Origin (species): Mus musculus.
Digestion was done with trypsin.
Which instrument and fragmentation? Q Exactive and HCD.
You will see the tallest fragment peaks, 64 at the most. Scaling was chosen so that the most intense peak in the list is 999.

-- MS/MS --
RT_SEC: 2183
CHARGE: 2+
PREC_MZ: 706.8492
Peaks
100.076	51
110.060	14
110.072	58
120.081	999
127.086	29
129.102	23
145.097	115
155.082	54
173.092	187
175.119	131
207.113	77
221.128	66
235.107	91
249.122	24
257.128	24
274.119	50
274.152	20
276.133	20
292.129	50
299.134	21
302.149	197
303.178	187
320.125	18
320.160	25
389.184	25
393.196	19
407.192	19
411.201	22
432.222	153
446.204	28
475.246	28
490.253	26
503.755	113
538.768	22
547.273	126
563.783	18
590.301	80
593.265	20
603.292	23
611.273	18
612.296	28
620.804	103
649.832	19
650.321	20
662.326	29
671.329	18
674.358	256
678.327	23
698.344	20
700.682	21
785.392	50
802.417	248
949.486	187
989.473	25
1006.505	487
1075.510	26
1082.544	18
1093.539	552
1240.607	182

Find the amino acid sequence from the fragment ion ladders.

In neutral form, the 2+ precursor at m/z 706.8492 has a mass of 1411.684 Da.

y series, C-terminal end first, starting from the mass of water plus a proton (19.018):
y1 175.119: +156.101 = R
y2 303.178: +128.059 = Q
y3 432.222: +129.044 = E
y(n) 674.358: +242.136 = a gap, perhaps E + L/I, or K + N
y(n) 802.417: +128.059 = Q
y(n) 949.486: +147.069 = F
y(n) 1006.505: +57.019 = G
y(n) 1093.539: +87.034 = S
y(n) 1240.607: +147.068 = F
Remainder from the last y ion to MH+: 172.08 = a gap, perhaps A + T

Stepping through the b ions from the N-terminus, beginning from a proton (1.007):
b2 173.092: +172.085 = a gap, perhaps A + T
b3 320.160: +147.068 = F
b4 407.192: +87.032 = S

Combined: <gap 172.085>FSGFQ<gap 242.136>EQR. These steps give only the mass of each gap.

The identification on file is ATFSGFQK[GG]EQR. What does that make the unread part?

172.085: AT, 172.085 by calculation
242.136: K[GG], 242.138 by calculation
The peptide's calculated mass is 1411.684 Da.

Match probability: 99%
Assignments:
ion	m/z
y1	175.119
y2	303.178
y3	432.222
y4	674.358
y5	802.417
y6	949.486
y6 2+	475.246
y7	1006.505
y7 2+	503.755
y8	1093.539
y8 2+	547.273
y9	1240.607
y9 2+	620.804
y10 2+	671.329
b2	173.092
b3	320.160
b4	407.192
y5-NH3	785.392
y5-NH3 2+	393.196
y7-NH3	989.473
y9-NH3 2+	612.296
y10-H2O 2+	662.326
b2-H2O	155.082
b3-H2O	302.149
b4-H2O	389.184
b5-H2O	446.204
a2	145.097
FS-CO internal	207.113
TF-CO internal	221.128
FS internal	235.107
TF internal	249.122
FSG-H2O internal	274.119
FQ internal	276.133
FSG internal	292.129
imm. F	120.081